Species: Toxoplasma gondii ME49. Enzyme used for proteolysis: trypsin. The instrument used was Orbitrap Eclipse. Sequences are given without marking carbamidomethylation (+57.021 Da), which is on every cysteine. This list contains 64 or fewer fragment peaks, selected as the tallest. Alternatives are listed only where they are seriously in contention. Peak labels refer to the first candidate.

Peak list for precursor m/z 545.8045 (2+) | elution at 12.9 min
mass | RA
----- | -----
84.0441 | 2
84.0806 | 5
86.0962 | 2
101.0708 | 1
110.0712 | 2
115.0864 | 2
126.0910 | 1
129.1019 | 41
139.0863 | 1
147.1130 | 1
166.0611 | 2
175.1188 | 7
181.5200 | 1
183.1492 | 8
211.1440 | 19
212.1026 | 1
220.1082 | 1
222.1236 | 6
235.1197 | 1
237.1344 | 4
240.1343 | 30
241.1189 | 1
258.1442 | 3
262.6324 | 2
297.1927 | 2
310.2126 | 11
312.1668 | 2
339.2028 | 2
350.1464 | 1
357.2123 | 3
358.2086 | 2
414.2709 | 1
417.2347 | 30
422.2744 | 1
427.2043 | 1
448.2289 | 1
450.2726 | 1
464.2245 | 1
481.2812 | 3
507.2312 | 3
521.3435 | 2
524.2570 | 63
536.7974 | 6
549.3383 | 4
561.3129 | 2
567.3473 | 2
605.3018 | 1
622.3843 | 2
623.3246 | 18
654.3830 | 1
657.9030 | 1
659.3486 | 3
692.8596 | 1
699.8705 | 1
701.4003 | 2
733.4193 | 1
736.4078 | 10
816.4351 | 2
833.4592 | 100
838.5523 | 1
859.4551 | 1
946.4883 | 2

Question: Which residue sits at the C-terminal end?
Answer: Arginine, i.e. R.

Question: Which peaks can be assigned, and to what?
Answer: 175.1188 = y1 +R; 427.2043 = y3 +HD; 524.2570 = y4 +P; 262.6324 = y4++; 623.3246 = y5 +V; 312.1668 = y5++; 736.4078 = y6 +L; 833.4592 = y7 +P; 417.2347 = y7++; 481.2812 = y8++ +K; 258.1442 = b2 +EK; 567.3473 = b5 +PLV; 507.2312 = y4-NH3; 816.4351 = y7-NH3; 240.1343 = b2-H2O; 241.1189 = b2-NH3; 450.2726 = b4-H2O; 549.3383 = b5-H2O; 536.7974 = precursor-H2O++; 183.1492 = int. PL-CO; 211.1440 = int. PL; 235.1197 = int. PH; 310.2126 = int. PLV; 350.1464 = int. PHD; 659.3486 = int. PLVPHD; 84.0441 = immonium E-H2O; 84.0806 = immonium K-NH3; 86.0962 = immonium L/I; 110.0712 = immonium H

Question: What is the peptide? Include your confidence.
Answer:
1. EKPLVPHDR 99%

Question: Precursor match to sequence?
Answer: Theoretical m/z 545.8038; mass error +1.2 ppm.

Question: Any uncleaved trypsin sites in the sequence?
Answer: No missed sites.